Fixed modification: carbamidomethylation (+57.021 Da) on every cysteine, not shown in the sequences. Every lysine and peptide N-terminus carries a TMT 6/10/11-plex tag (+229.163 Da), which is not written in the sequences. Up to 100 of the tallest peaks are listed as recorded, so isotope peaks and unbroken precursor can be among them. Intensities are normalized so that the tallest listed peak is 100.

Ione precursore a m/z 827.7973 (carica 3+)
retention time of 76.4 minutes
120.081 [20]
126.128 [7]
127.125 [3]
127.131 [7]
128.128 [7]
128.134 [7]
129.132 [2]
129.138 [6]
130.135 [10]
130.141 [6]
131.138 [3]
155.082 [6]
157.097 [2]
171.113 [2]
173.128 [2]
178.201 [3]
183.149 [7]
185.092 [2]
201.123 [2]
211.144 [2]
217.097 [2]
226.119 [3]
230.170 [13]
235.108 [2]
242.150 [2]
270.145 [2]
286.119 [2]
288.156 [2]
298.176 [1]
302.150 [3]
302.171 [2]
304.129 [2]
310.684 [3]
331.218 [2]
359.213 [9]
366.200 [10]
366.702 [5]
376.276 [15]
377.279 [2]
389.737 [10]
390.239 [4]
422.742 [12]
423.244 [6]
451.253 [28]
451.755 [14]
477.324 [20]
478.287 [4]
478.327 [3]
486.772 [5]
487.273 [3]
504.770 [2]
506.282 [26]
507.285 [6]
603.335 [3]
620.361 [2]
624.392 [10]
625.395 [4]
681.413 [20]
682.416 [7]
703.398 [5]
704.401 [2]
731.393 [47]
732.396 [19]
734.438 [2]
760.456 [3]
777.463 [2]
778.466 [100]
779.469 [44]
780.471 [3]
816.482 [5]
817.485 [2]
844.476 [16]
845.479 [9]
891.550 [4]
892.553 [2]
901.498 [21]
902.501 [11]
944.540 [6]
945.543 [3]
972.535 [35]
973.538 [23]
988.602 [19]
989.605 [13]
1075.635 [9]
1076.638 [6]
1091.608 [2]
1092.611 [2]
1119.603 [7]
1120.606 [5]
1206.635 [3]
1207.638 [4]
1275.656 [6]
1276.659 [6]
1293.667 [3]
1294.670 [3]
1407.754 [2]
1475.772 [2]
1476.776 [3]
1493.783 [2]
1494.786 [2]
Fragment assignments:
120.081,imm(F)
126.128,reporter
127.125,reporter
127.131,reporter
128.128,reporter
128.134,reporter
129.132,reporter
129.138,reporter
130.135,reporter
130.141,reporter
131.138,reporter
155.082,internal PG
157.097,internal SP-CO
171.113,internal LG
173.128,internal SL-CO
183.149,internal PI-CO
185.092,internal SP
201.123,internal SL
211.144,internal PI
217.097,internal FS-H2O
226.119,internal PQ
230.170,cleaved tag
235.108,internal FS
242.150,internal QL
270.145,internal SSL-H2O
288.156,internal SSL
298.176,internal LSP
302.150,internal PGF
331.218,a1
359.213,b1
376.276,y1
377.279,y1 13C
389.737,y5 2+
390.239,y5 2+ 13C
477.324,y2
478.287,a2
478.327,y2 13C
506.282,b2
507.285,b2 13C
603.335,b3
624.392,y3
625.395,y3 13C
681.413,y4
682.416,y4 13C
703.398,a4
704.401,a4 13C
731.393,b4
732.396,b4 13C
760.456,y5-H2O
778.466,y5
779.469,y5 13C
780.471,y5 13C2
816.482,a5
817.485,a5 13C
844.476,b5
845.479,b5 13C
891.550,y6
892.553,y6 13C
901.498,b6
902.501,b6 13C
944.540,a7
945.543,a7 13C
972.535,b7
973.538,b7 13C
988.602,y7
989.605,y7 13C
1075.635,y8
1076.638,y8 13C
1091.608,a8
1092.611,a8 13C
1119.603,b8
1120.606,b8 13C
1206.635,b9
1207.638,b9 13C
1275.656,b10-H2O
1276.659,b10-H2O 13C
1293.667,b10
1294.670,b10 13C
1475.772,b12-H2O
1476.776,b12-H2O 13C
1493.783,b12
1494.786,b12 13C
Best candidate: EFPQLGAFSSLSPIPGFTK
Assignment confidence: 0.99
Modifications: only the fixed ones | Calculated monoisotopic mass: 2480.3721 Da | From protein: Malonyl-CoA decarboxylase, mitochondrial (Mlycd, Q99J39) | Measured neutral mass: 2480.370 Da | Residues the ladder does not order: none

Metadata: Sample origin: Mus musculus. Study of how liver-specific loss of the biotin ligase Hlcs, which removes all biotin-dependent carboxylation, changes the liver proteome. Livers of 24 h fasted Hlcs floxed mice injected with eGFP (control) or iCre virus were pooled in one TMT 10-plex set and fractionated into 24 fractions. Experimental condition: run type: fraction series; material: liver; genotype: Hlcs floxed; time: 24 h fasted; tmt mix: eGFP-injected control and iCre-injected Hlcs liver knockout; fraction: 12. Proteolytic enzyme: trypsin. Instrument used: Orbitrap Fusion Lumos. Fragmentation used: HCD.